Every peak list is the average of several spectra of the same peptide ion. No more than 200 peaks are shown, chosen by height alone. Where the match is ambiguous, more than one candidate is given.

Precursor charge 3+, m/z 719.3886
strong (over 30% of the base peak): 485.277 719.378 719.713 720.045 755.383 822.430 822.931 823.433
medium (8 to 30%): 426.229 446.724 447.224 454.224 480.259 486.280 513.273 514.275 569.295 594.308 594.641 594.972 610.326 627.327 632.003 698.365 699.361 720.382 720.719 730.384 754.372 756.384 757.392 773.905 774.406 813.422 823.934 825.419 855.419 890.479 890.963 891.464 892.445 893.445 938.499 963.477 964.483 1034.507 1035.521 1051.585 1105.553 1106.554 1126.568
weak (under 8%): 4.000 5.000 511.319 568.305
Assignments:
  426.229 int PSGAL
  446.724 y8(2+)
  447.224 y8(2+)+i
  480.259 y4
  485.277 a4
  486.280 a4+i
  513.273 b4
  514.275 b4+i
  594.308 y18(3+)
  594.641 y18(3+)+i
  594.972 y18(3+)+2i
  610.326 b5
  627.327 y5
  632.003 y19(3+)
  698.365 y6
  699.361 y6+i
  719.378 precursor(3+)
  719.713 precursor(3+)+i
  720.045 precursor(3+)+2i
  720.382 precursor(3+)+3i
  730.384 y15(2+)
  754.372 b7
  755.383 y7
  756.384 y7+i
  757.392 y7+2i
  773.905 y16(2+)
  774.406 y16(2+)+i
  813.422 y17-H2O(2+)
  822.430 y17(2+)
  822.931 y17(2+)+i
  823.433 y17(2+)+2i
  823.934 y17(2+)+3i
  825.419 b8
  890.963 y18(2+)
  891.464 y18(2+)+i
  892.445 y8
  893.445 y8+i
  938.499 b9
  963.477 y9
  964.483 y9+i
  1034.507 y10
  1035.521 y10+i
  1051.585 b10
  1105.553 y11
  1106.554 y11+i
Best hit: VYLHPSGALLAAAHGAFPAHR
Confidence in the match: 99%
Alternatives: none close
Explained intensity: 92%
Bonds covered: 16 of 20
Order taken from the database: V1-Y2, P18-R21

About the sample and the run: Organism: Zea mays. How were the ions fragmented? By CID.